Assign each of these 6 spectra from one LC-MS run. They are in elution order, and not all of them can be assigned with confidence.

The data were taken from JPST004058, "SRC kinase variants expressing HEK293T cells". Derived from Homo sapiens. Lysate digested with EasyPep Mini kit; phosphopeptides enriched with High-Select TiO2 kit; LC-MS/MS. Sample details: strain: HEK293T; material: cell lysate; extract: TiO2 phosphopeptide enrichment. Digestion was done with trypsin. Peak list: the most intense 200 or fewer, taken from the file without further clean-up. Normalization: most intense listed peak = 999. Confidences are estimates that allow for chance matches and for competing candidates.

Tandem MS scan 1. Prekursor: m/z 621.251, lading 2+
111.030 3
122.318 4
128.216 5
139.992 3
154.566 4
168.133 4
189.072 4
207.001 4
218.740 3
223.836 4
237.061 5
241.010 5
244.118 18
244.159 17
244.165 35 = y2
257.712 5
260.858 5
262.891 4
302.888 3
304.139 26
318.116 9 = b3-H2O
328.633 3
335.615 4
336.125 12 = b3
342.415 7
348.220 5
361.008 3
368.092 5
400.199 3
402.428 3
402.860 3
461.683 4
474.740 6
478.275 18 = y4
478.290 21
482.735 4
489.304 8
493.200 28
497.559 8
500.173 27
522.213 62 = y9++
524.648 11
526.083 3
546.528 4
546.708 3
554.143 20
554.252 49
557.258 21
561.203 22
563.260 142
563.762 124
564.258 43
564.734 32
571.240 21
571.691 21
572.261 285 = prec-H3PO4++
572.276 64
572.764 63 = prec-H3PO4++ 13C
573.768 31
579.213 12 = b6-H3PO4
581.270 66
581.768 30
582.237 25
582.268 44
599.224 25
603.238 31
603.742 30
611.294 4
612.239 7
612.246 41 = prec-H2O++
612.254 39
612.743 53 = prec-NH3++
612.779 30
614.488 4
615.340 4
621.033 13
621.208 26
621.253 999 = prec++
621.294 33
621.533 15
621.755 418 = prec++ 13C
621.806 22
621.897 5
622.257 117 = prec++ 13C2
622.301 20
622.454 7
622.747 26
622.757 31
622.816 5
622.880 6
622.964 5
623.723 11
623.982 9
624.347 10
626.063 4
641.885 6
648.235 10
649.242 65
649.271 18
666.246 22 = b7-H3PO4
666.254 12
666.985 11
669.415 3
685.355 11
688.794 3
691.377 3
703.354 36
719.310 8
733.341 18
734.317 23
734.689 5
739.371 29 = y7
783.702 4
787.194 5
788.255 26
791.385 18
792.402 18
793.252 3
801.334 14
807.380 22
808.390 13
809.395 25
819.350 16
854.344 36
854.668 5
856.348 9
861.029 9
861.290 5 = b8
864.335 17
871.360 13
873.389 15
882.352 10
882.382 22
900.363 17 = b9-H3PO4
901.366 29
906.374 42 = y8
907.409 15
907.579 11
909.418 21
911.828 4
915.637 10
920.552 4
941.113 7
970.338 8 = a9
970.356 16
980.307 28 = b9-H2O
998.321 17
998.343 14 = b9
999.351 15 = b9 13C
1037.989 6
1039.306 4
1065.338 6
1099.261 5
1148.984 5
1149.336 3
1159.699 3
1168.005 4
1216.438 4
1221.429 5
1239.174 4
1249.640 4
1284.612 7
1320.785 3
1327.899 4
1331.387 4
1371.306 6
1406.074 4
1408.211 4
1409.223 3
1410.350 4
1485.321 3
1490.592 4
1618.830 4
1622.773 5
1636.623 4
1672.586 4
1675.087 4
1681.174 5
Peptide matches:
* (pyro)-QSHS(ph)SSSPHPK (70%)
* (pyro)-QSHSSSS(ph)PHPK (15%)
* (pyro)-QSHSSS(ph)SPHPK (5%)
The fragments leave the site open.

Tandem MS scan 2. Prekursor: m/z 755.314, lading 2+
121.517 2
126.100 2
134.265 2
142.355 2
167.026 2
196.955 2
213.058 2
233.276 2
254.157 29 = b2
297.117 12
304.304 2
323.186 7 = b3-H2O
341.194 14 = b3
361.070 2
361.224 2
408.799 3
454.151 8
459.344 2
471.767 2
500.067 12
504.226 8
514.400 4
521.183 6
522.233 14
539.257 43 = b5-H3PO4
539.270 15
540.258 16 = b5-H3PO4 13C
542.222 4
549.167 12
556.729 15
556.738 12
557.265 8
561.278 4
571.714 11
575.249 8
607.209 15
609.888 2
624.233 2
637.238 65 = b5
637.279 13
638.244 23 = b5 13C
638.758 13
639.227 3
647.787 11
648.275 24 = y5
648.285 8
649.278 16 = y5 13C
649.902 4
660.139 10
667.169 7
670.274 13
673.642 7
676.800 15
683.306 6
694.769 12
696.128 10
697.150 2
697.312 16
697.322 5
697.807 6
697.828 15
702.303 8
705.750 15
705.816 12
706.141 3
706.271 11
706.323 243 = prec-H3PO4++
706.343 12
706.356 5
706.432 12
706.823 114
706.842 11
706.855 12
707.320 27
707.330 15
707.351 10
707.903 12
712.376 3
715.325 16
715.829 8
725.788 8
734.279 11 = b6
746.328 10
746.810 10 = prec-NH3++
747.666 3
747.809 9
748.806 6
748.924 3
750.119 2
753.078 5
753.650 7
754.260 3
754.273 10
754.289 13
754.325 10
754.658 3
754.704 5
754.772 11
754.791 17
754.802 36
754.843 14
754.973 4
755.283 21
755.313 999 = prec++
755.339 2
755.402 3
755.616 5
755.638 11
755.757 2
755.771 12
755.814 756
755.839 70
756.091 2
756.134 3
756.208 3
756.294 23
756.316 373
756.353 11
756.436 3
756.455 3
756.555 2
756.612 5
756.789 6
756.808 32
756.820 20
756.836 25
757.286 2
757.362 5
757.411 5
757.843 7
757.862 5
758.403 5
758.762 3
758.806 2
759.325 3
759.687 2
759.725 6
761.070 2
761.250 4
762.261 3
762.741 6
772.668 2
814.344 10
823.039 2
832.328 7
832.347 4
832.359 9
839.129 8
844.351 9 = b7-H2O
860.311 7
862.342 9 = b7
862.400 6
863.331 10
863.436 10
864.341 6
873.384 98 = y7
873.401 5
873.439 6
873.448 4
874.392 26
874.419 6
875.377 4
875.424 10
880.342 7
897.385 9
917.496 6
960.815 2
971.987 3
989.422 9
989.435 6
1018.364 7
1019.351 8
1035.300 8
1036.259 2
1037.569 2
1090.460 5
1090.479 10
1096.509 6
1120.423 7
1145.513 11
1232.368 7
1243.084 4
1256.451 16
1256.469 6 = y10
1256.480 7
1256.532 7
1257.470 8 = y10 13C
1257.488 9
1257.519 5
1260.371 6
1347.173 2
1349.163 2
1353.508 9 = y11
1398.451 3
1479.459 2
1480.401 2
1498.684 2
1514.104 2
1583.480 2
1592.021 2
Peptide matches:
* RPST(ph)DPQPC(cam)SER (65%)
* RPS(ph)TDPQPC(cam)SER (30%)
The fragments leave the site open.

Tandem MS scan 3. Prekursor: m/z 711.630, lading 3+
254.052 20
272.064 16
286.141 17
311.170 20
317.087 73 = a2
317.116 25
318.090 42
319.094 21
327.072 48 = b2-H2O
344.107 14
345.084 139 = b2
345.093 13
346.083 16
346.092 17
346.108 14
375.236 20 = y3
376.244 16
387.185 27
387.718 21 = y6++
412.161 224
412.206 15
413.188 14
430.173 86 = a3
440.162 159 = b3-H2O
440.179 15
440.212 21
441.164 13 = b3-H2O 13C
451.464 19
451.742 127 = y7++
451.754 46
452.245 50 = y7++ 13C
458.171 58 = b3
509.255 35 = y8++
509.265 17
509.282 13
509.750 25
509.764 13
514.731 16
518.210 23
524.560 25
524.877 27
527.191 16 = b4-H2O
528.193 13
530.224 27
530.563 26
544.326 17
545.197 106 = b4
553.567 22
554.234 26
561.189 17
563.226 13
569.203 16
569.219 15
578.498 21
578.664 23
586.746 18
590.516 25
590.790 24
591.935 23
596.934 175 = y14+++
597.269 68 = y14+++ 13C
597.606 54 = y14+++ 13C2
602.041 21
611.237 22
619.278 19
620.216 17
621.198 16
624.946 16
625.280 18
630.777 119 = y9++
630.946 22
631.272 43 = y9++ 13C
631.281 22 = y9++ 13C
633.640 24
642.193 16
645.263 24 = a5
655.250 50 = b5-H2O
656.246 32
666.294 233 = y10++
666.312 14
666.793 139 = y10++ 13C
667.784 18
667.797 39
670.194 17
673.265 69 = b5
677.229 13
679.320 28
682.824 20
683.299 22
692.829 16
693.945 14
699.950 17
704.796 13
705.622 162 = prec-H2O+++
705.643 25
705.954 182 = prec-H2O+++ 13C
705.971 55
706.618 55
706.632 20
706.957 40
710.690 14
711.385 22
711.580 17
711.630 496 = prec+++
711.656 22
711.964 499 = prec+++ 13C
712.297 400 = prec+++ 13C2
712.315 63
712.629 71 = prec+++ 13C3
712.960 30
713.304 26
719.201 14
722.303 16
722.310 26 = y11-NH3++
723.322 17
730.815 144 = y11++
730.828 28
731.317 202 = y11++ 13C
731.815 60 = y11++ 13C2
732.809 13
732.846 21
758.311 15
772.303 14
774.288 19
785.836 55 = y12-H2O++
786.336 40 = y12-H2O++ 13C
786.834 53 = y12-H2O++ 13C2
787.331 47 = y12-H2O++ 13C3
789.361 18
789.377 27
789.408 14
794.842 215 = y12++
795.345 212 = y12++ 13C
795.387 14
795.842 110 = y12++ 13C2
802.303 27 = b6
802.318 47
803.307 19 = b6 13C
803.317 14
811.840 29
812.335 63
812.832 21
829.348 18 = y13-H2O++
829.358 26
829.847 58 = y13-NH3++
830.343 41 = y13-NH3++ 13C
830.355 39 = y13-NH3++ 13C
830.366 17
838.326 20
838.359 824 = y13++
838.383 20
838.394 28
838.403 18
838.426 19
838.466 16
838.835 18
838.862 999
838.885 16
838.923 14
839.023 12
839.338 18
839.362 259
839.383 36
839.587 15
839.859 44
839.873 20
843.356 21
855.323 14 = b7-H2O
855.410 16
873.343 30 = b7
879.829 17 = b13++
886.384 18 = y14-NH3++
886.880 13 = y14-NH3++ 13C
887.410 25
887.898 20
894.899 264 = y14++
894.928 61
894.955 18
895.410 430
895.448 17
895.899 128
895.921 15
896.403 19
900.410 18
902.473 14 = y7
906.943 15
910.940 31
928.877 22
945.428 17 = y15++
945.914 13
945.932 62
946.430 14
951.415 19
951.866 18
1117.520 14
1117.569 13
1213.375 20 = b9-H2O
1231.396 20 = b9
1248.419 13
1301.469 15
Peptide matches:
* Y(ph)TISQEAY(ph)DQRQDTVR (99%)

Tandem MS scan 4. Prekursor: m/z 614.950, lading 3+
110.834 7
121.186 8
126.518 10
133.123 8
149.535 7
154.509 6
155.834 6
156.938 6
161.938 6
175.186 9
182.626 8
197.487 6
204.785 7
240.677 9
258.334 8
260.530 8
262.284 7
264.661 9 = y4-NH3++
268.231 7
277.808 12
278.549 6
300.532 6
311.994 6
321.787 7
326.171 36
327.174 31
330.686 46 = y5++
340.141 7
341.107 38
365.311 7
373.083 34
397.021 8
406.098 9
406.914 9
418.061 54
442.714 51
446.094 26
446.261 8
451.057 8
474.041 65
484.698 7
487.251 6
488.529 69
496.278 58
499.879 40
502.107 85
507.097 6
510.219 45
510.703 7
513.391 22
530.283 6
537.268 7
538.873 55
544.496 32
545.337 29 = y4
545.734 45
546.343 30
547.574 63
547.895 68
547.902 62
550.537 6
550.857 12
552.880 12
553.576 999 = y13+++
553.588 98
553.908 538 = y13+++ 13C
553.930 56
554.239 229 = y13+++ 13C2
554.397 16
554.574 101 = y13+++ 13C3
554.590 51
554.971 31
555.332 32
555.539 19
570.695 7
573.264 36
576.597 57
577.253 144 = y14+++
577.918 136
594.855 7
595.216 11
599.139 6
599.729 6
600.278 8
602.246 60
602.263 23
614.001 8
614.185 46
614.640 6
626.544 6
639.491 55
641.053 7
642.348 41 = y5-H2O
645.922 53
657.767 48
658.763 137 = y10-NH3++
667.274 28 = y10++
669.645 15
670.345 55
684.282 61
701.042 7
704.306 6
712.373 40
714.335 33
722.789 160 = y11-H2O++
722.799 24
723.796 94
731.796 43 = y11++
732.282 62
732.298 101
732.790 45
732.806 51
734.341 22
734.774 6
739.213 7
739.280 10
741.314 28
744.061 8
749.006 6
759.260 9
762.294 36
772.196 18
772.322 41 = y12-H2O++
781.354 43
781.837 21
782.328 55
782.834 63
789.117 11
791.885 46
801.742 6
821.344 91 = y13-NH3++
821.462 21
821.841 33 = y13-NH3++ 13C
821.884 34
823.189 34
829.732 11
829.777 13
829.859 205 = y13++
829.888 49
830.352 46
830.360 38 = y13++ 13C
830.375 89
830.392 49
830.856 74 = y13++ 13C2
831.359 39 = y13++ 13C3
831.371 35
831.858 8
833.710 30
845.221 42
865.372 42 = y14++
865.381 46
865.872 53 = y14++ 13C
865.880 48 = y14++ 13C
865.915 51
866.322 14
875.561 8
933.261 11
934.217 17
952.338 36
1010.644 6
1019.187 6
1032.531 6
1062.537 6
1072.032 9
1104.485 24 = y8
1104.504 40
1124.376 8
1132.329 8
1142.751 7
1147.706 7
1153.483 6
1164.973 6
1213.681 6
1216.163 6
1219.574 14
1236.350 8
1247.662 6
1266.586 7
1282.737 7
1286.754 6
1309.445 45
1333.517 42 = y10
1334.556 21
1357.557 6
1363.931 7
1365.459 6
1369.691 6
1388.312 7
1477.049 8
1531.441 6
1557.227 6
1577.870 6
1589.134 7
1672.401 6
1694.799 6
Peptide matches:
* IAPVENDNSY(ph)DELKR (95%)

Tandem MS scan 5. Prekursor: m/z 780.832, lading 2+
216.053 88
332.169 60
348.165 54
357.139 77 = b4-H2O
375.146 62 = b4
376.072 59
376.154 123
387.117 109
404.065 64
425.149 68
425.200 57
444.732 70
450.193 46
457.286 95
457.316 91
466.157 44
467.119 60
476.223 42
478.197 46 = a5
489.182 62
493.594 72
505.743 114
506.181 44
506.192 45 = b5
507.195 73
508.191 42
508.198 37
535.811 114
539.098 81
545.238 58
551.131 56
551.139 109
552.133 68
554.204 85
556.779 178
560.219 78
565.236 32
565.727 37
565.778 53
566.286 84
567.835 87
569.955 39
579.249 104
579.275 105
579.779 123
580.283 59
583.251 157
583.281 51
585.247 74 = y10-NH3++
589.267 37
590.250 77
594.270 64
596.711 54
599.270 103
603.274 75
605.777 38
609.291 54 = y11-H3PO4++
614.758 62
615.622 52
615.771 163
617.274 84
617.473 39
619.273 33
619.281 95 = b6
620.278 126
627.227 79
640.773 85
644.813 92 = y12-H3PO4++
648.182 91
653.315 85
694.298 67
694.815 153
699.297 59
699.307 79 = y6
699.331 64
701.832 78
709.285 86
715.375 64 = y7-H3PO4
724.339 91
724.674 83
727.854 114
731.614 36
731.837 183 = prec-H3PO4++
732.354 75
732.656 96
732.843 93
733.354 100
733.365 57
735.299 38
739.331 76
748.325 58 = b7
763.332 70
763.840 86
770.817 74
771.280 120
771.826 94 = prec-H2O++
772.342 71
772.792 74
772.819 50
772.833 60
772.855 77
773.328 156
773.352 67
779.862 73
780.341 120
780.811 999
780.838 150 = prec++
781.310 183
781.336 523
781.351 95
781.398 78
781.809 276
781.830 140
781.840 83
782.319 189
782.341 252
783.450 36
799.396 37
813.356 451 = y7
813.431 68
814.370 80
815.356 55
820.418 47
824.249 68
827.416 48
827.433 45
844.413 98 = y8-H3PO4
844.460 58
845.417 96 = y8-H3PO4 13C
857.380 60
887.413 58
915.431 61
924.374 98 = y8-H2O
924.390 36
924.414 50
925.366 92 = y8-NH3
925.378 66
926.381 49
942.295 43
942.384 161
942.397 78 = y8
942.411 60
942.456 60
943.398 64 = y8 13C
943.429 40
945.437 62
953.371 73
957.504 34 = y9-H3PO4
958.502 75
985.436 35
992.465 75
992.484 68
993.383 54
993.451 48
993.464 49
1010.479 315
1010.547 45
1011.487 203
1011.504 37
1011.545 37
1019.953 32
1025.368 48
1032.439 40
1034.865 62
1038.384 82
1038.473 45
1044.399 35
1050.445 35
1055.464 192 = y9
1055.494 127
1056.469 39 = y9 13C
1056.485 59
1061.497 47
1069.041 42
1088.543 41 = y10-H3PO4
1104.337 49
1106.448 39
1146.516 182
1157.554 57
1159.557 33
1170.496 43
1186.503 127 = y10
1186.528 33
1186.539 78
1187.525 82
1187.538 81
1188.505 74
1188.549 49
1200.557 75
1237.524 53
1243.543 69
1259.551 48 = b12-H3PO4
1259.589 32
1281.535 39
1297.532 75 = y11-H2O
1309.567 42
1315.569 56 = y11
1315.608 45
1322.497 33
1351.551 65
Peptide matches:
* SSAEMIENTNS(ph)LGK (80%)
* SSAEMIENT(ph)NSLGK (10%)
The fragments leave the site open.

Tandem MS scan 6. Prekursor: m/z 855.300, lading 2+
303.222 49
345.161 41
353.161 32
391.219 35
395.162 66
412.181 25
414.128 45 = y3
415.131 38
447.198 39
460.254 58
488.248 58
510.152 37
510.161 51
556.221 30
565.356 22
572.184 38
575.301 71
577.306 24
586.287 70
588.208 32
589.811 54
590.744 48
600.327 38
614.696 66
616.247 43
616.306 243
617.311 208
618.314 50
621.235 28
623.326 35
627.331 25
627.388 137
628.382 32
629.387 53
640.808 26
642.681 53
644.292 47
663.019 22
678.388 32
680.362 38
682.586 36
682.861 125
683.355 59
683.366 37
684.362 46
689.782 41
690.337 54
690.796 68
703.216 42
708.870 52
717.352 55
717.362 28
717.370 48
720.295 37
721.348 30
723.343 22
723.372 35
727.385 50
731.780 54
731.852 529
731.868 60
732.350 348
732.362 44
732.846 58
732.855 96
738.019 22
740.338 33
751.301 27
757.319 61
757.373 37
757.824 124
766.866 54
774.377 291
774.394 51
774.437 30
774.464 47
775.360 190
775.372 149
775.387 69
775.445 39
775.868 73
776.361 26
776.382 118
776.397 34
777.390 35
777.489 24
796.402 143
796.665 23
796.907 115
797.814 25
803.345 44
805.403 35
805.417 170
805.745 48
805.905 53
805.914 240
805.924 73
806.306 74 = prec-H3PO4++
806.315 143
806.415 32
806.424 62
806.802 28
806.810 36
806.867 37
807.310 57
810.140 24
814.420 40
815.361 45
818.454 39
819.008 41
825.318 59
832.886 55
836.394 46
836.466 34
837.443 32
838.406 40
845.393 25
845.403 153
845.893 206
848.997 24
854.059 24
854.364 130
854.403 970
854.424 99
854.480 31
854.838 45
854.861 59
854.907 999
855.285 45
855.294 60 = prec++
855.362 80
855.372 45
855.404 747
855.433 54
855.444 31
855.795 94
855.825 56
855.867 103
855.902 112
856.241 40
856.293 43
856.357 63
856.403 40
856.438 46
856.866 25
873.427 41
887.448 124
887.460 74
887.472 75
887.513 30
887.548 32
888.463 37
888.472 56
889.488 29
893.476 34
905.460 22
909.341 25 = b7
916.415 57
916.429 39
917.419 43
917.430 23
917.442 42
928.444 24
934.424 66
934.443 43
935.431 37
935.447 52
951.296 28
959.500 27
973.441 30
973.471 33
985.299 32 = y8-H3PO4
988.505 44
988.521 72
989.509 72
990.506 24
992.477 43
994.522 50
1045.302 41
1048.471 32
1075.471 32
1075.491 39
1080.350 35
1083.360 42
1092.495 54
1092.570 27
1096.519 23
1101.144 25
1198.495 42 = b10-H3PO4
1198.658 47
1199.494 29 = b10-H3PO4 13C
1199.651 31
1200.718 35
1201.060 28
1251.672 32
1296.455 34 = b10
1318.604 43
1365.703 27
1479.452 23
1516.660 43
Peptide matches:
* KSTYFS(ph)DEEELS(ph)D (40%)
* KS(ph)TYFSDEEELS(ph)D (10%)
* KST(ph)YFSDEEELS(ph)D (5%)
The fragments leave the site open.